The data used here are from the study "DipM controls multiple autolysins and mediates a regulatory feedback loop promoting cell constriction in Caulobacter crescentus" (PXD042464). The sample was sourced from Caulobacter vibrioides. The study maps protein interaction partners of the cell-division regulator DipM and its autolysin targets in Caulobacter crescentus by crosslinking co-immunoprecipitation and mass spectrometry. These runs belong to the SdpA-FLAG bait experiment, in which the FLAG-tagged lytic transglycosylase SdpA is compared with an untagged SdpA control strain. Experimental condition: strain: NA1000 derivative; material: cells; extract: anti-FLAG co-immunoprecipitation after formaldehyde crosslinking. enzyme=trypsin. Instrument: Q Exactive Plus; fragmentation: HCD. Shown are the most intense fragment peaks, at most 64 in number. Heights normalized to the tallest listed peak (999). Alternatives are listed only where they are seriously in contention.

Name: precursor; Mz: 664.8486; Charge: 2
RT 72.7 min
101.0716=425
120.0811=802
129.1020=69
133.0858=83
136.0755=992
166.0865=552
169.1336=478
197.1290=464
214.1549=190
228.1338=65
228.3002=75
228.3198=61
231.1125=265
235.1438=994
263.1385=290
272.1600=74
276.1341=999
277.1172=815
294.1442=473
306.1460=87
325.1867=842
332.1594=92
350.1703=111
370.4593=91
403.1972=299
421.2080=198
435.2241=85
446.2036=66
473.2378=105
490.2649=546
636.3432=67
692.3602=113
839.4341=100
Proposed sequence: YVSAITGFPVQF
Confidence: high
Runners-up: none found
Elemental formula: C65H93N13O17 | Calculated mass: 1327.6812 Da | Share of listed intensity explained: 90% | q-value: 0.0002 | Protein match: 2-isopropylmalate synthase (leuA, B8H607) | Residues: 282-293 | Observed mass: 1327.683 Da | Order not fixed by the main ion series: Y1-V2, I5-G7, P9-V10
Marked peaks:
101.0716=425 = imm Q
120.0811=802 = imm F
129.1020=69 = ?
133.0858=83 = ?
136.0755=992 = imm Y
166.0865=552 = y1
169.1336=478 = internal-PV-CO
197.1290=464 = internal-PV
214.1549=190 = ?
228.1338=65 = internal-VQ
228.3002=75 = ?
228.3198=61 = ?
231.1125=265 = ?
235.1438=994 = a2
263.1385=290 = b2
272.1600=74 = internal-SAI
276.1341=999 = y2-H2O
277.1172=815 = y2-NH3
294.1442=473 = y2
306.1460=87 = internal-TGF
325.1867=842 = internal-PVQ
332.1594=92 = b3-H2O
350.1703=111 = b3
370.4593=91 = ?
403.1972=299 = b4-H2O
421.2080=198 = b4
435.2241=85 = ?
446.2036=66 = ?
473.2378=105 = y4-NH3
490.2649=546 = y4
636.3432=67 = ?
692.3602=113 = b7
839.4341=100 = b8